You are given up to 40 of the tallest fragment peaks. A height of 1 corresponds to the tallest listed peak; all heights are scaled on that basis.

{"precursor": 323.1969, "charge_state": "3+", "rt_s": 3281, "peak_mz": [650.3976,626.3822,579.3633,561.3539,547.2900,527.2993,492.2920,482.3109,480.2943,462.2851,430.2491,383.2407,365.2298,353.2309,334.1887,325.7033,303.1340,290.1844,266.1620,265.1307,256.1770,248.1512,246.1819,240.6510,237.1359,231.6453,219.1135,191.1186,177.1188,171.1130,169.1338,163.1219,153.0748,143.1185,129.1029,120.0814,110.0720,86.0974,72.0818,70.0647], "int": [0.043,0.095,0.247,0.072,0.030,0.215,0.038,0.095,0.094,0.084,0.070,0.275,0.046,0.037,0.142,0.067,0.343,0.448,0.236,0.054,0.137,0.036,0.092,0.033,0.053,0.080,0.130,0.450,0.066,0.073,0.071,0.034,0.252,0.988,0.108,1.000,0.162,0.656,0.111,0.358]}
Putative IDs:
- GLFAPVHKV (99%)
Formula: C47H74N12O10 | Monoisotopic mass: 966.5651 Da | Precursor error: +3.9 ppm | Explained intensity: 76% | Protein's organism: Homo sapiens | Observed mass: 966.569 Da | Residues the ladder does not order: G1-L2, K8-V9
Peaks accounted for: 70.0647 = Imm-P | 72.0818 = Imm-V | 86.0974 = Imm-L/I | 110.0720 = Imm-H | 120.0814 = Imm-F | 143.1185 = a2 | 171.1130 = b2 | 191.1186 = int FA-CO | 219.1135 = int FA | 237.1359 = int VH | 246.1819 = y2 | 266.1620 = int HK | 290.1844 = y5 2+ | 325.7033 = y6 2+ | 334.1887 = int PVH | 365.2298 = y3-H2O | 383.2407 = y3 | 462.2851 = int PVHK | 482.3109 = y4 | 579.3633 = y5 | 650.3976 = y6

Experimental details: The biological source of the sample is Homo sapiens. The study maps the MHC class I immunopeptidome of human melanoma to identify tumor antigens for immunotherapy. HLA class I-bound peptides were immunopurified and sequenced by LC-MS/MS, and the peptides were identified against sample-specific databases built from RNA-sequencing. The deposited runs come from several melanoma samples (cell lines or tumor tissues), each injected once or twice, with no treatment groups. Experimental condition: extract: MHC class I immunoprecipitated peptides. Digestion: none; peptides measured without protease treatment. Tandem mass spectra were obtained on orbitrap.